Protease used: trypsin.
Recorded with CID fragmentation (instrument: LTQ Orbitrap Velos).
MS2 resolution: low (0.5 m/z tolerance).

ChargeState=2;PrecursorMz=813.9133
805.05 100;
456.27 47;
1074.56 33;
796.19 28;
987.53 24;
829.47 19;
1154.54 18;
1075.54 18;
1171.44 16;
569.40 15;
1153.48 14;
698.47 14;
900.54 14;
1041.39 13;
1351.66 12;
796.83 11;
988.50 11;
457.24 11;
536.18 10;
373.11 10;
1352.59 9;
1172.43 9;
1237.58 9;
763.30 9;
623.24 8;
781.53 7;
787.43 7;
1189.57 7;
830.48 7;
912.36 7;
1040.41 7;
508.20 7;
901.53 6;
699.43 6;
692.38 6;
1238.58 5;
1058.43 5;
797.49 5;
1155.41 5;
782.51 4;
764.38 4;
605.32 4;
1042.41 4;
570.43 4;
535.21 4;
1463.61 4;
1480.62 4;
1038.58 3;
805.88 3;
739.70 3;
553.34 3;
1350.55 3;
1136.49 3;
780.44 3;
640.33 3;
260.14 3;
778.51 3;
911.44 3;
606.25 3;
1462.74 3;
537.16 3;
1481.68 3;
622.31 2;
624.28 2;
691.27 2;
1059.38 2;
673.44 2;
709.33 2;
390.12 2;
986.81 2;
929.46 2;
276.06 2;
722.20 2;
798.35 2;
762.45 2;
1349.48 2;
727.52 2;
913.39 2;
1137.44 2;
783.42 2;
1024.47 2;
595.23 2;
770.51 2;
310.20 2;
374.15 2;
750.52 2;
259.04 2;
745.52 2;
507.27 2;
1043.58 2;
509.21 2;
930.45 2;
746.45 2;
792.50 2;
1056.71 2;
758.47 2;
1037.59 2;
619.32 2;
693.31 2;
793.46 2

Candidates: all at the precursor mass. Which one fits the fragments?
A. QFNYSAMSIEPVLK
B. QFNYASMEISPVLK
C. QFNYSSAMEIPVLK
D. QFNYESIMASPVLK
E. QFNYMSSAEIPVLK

Pick C, QFNYSSAMEIPVLK.

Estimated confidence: 99%
Ion assignments: 259.04 b2-NH3+, 260.14 y2+, 276.06 b2+, 373.11 b3-NH3+, 374.15 b3-NH3+ isotope, 390.12 b3+, 456.27 y4+, 457.24 y4+ isotope, 535.21 b4-H2O+, 536.18 b4-NH3+, 537.16 b4-NH3+ isotope, 553.34 b4+, 569.40 y5+, 570.43 y5+ isotope, 622.31 b5-H2O+, 623.24 b5-NH3+, 624.28 b5-NH3+ isotope, 640.33 b5+, 698.47 y6+, 709.33 b6-H2O+, 798.35 b7+, 805.05 precursor-H2O++, 829.47 y7+, 830.48 y7+ isotope, 900.54 y8+, 901.53 y8+ isotope, 911.44 b8-H2O+, 912.36 b8-NH3+, 913.39 b8-NH3+ isotope, 929.46 b8+, 987.53 y9+, 988.50 y9+ isotope, 1040.41 b9-H2O+, 1041.39 b9-NH3+, 1042.41 b9-NH3+ isotope, 1058.43 b9+, 1059.38 b9+ isotope, 1074.56 y10+, 1075.54 y10+ isotope, 1153.48 b10-H2O+, 1154.54 b10-NH3+, 1155.41 b10-NH3+ isotope, 1171.44 b10+, 1172.43 b10+ isotope, 1237.58 y11+, 1238.58 y11+ isotope, 1350.55 b12-NH3+, 1351.66 y12+, 1352.59 y12+ isotope, 1462.74 b13-H2O+, 1463.61 b13-NH3+, 1480.62 b13+